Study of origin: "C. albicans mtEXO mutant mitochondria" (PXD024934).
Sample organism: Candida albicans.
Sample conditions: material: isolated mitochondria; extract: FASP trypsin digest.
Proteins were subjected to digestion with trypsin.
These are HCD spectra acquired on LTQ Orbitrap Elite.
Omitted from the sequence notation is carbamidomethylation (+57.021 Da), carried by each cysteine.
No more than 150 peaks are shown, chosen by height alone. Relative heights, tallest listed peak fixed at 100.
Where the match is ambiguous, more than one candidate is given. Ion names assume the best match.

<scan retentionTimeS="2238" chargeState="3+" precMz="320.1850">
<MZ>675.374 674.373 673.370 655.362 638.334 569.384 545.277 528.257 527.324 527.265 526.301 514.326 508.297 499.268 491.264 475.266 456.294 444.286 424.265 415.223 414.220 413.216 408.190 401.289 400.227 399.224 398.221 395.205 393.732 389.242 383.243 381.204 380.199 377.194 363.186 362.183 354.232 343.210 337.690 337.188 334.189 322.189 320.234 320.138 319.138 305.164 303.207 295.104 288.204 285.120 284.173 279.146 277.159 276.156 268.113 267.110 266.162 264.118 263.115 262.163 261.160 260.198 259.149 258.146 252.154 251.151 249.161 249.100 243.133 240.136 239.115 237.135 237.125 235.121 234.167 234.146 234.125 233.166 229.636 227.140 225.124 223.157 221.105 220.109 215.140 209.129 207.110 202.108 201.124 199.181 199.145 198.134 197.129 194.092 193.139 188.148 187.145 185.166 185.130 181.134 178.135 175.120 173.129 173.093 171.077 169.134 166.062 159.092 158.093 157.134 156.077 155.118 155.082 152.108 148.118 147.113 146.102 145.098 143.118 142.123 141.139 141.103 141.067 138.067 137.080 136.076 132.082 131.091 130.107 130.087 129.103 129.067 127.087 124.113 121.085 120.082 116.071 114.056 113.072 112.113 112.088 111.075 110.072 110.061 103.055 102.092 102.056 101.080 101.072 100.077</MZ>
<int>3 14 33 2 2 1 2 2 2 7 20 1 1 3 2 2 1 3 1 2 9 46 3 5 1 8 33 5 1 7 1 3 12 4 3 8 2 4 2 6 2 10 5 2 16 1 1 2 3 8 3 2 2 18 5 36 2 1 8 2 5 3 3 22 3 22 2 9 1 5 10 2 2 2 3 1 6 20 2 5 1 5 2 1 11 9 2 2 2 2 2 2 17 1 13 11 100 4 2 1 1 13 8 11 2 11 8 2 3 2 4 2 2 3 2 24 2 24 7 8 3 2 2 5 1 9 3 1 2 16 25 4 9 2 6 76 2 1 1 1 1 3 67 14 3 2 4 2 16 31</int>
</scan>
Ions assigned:
147.113: y1
276.156: y2
413.216: y3
207.110: y3^2
526.301: y4
673.370: y5
337.188: y5^2
393.732: y6^2
173.093: b2
129.103: y1-H2O
130.087: y1-NH3
258.146: y2-H2O
395.205: y3-H2O
655.362: y5-H2O
155.082: b2-H2O
145.098: a2
398.221: internal FLH
527.265: internal FLHE
102.056: immonium E
110.072: immonium H
120.082: immonium F
111.075: immonium H+i
121.085: immonium F+i
130.107: y1-H2O+i
131.091: y1-NH3+i
146.102: a2+i
148.118: y1+i
259.149: y2-H2O+i
277.159: y2+i
337.690: y5^2+i
399.224: internal FLH+i
400.227: internal FLH+2i
414.220: y3+i
415.223: y3+2i
674.373: y5+i
675.374: y5+2i
Candidate: ATIFLHEK
Confidence in the match: 99%
Theoretical neutral mass: 957.5284 Da
Precursor error: +5.0 ppm
Intensity explained: 43%
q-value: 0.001
Observed mass: 957.533 Da
Termini: one end was not made by the enzyme
Order not shown by the fragments: A1-T2